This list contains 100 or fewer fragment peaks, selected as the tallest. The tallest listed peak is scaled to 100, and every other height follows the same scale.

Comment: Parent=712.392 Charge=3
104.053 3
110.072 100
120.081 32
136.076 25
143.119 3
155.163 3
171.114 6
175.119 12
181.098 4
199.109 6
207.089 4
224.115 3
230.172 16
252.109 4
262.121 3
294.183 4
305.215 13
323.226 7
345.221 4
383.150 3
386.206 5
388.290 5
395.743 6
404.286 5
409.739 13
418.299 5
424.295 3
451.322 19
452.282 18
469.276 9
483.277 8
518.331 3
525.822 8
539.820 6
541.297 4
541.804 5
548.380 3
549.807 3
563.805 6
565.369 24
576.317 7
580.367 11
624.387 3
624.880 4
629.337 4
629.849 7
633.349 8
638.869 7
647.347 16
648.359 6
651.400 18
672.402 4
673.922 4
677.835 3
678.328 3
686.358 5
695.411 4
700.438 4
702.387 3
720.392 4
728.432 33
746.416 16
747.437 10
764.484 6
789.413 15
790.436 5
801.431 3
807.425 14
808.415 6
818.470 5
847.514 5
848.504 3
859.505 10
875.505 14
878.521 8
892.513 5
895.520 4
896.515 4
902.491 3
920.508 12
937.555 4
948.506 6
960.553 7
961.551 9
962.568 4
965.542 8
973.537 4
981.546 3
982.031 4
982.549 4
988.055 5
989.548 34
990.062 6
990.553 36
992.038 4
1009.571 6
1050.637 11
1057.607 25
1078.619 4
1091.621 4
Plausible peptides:
- (+304.21)-FIYFNHMNLAEK(+304.21) - secure
PTMs: a TMTpro tag on the N-terminus and a TMTpro tag on K12
Molecular formula: C88[13C]14H153N19[15N]4O24S
Calculated monoisotopic mass: 2134.1531 Da
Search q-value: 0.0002
Source protein: Vacuolar fusion protein CCZ1 homolog (Ccz1, Q8C1Y8)
Position in protein: 376-387
Organism: Mus musculus
Order not shown by the fragments: none
Identified fragments: 104.053 (immonium M) | 110.072 (immonium H) | 120.081 (immonium F) | 136.076 (immonium Y) | 224.115 (NH-CO internal) | 252.109 (NH internal) | 262.121 (FN internal) | 305.215 (whole tag) | 383.150 (NHM internal) | 424.295 (a1) | 451.322 (y1) | 452.282 (b1) | 563.805 (b6++) | 565.369 (b2) | 580.367 (y2) | 651.400 (y3) | 677.835 (b8-NH3++) | 686.358 (b8++) | 700.438 (a3) | 728.432 (b3) | 764.484 (y4) | 875.505 (b4) | 878.521 (y5) | 961.551 (a5) | 989.548 (b5) | 990.553 (b5 isotope) | 1009.571 (y6)
Another precursor seems to contribute: (+304.21)-LRDEFIPTIVASSNLR (3+, m/z 712.41): 175.119 (y1) | 576.317 (y5) | 647.347 (y6) | 746.416 (y7) | 818.470 (b4) | 859.505 (y8) | 960.553 (y9) | 965.542 (b5) | 1057.607 (y10) | 1078.619 (b6)

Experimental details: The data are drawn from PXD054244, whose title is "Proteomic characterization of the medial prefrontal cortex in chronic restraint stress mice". This sample is of Mus musculus origin. Sample details: material: medial prefrontal cortex. Proteolysis was carried out with trypsin. The spectra were recorded on Orbitrap Fusion Lumos.